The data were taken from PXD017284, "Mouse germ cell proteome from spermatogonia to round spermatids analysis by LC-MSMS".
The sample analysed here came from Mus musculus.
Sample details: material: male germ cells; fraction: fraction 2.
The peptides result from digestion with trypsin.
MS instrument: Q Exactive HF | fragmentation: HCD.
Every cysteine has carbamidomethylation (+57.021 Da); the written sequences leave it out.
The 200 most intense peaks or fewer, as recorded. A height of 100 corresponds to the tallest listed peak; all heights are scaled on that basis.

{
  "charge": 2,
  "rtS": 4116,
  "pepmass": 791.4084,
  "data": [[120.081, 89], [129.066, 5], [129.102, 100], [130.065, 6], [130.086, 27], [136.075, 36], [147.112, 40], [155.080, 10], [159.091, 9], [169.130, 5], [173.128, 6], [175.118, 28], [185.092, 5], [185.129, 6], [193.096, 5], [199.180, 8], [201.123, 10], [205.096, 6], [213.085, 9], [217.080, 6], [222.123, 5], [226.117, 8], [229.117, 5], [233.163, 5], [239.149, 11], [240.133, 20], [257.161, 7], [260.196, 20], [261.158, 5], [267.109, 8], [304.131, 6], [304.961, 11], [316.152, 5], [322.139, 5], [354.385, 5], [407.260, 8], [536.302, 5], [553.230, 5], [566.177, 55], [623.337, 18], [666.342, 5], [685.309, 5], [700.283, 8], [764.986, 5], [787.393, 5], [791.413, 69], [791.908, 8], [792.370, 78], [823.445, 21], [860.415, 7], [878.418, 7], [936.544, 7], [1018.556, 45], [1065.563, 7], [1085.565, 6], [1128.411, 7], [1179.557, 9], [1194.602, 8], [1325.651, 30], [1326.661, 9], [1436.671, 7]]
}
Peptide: KQMEELTVSEFLK - firm
Mass error: -6.2 ppm
Bonds covered: 11 of 12
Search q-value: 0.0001
From protein: Baculoviral IAP repeat-containing protein 5 (Birc5, O70201)
Protein positions: 91-103
Protein's organism: Mus musculus
Measured neutral mass: 1580.802 Da
Residues whose order the peaks leave open: K1-Q2
Assignments:
147.11	y1
260.20	y2
407.26	y3
536.30	y4
623.34	y5
823.45	y7
936.54	y8
1065.56	y9
1194.60	y10
1325.65	y11
257.16	b2
860.42	b7
129.10	y1-H2O
130.09	y1-NH3
1436.67	y12-NH3
239.15	b2-H2O
240.13	b2-NH3
173.13	int. TV-CO
201.12	int. TV
217.08	int. SE
233.16	int. FL-CO
261.16	int. FL
120.08	Imm-F
1326.66	y11 13C